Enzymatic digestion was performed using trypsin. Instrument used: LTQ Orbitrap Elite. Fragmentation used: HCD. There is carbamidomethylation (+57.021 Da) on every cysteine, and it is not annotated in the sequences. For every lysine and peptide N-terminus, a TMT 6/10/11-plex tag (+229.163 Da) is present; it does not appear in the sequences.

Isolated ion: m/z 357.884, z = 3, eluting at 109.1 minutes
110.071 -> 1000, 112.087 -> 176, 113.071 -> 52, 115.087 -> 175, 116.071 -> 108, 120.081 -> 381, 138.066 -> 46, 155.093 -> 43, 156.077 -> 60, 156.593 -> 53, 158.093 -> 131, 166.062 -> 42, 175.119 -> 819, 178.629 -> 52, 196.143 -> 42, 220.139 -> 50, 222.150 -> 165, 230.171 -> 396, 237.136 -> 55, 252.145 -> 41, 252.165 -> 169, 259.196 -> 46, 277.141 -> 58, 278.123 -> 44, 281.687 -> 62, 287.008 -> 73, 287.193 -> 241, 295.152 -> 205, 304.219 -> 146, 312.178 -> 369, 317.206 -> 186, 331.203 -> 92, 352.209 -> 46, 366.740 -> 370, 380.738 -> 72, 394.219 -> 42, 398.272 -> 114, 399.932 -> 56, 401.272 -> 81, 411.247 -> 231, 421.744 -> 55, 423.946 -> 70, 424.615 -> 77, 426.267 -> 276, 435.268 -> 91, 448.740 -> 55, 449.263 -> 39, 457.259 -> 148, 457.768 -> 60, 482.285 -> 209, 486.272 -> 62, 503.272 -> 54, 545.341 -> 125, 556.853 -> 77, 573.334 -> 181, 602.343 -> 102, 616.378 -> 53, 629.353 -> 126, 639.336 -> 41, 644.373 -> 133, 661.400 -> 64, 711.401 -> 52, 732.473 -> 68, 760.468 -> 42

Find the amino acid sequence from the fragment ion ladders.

Precursor at m/z 357.884 and 3+, hence neutral mass 1070.630 Da.

The y ladder begins at 19.018 (water plus a proton) and is read from the C-terminus:
y1 175.119: +156.101 = R
y2 312.178: +137.059 = H
y3 411.247: +99.069 = V
y4 482.285: +71.038 = A
y5 629.353: +147.068 = F
Beyond the last y ion, up to the whole peptide (MH+): 442.28 = a gap that fits G + R, or N + V, after taking off the terminal +229.16 (order open)

From a start of one proton (1.007), the b ions read from the N-terminal end:
b1 287.193: +286.186 = G with the terminal +229.16
b(n) 661.400: +374.207 = a stretch that the mass alone does not identify
b(n) 760.468: +99.068 = V
Whole peptide (MH+, less water) minus the last b ion: 293.16 = a gap that fits H + R (order open)

Joining the ladders at b 287.193 and y 629.353: 156.10 = R

The peptide assignment is GRFAVHR, for which the calculated mass is 1070.630 Da.

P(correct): 99%
Labelled peaks:
m/z 110.071: immonium H
m/z 175.119: y1
m/z 230.171: tag ion
m/z 120.081: immonium F
m/z 312.178: y2
m/z 426.267: b2-NH3
m/z 287.193: b1
m/z 411.247: y3
m/z 482.285: y4
m/z 295.152: y2-NH3
m/z 573.334: b3-NH3
m/z 112.087: immonium R-NH3
m/z 222.150: b2 2+
m/z 644.373: b4-NH3
m/z 158.093: y1-NH3
m/z 629.353: y5
m/z 331.203: b4 2+
m/z 380.738: b5 2+
m/z 732.473: a5
m/z 661.400: b4
m/z 237.136: internal VH
m/z 156.593: y2 2+
m/z 259.196: a1
m/z 352.209: prec-NH3 3+
m/z 394.219: y3-NH3
m/z 760.468: b5
m/z 449.263: b6 2+